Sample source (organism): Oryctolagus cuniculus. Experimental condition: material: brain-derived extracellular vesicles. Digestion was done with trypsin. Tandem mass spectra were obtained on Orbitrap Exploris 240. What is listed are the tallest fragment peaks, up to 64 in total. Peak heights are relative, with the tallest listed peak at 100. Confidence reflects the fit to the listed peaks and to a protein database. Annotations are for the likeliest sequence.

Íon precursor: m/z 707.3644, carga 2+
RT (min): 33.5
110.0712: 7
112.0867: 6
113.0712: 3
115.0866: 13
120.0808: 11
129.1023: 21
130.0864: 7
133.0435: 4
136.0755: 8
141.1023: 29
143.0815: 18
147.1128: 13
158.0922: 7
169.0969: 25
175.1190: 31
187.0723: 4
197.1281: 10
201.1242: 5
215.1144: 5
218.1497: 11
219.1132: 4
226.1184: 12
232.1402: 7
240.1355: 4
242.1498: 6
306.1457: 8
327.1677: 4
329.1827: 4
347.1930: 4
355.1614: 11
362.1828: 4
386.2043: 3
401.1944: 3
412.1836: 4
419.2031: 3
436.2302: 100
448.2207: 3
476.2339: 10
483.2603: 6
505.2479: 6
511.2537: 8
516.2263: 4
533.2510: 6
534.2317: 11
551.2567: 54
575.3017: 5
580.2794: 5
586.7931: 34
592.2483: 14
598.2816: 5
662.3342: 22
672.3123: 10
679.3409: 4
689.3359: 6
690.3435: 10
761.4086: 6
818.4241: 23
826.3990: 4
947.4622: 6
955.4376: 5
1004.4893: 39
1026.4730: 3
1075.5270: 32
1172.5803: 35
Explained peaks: 115.0866 a2; 129.1023 y1-H2O; 130.0864 y1-NH3; 143.0815 b2; 147.1128 y1; 201.1242 y2-NH3; 218.1497 y2; 226.1184 PAG internal; 242.1498 b3; 329.1827 y3-H2O; 347.1930 y3; 355.1614 PAGE internal; 412.1836 PAGEG internal; 476.2339 y4; 511.2537 PAGEGV internal; 575.3017 y5; 586.7931 y12²⁺; 662.3342 y6; 761.4086 y7; 818.4241 y8; 947.4622 y9; 1004.4893 y10; 1075.5270 y11; 1172.5803 y12
Shortlist: {"AAVPAGEGVSVEEAK": 0.99}
Modified residues: none; Elemental formula: C60H100N16O23; Precursor error: -0.3 ppm; Cleavages seen: 13 of 14; Protein match: Amphiphysin (AMPH, G1SH47); Residues: 488-502; Taxon: Oryctolagus cuniculus; Neutral mass: 1412.714 Da; Order not shown by the fragments: none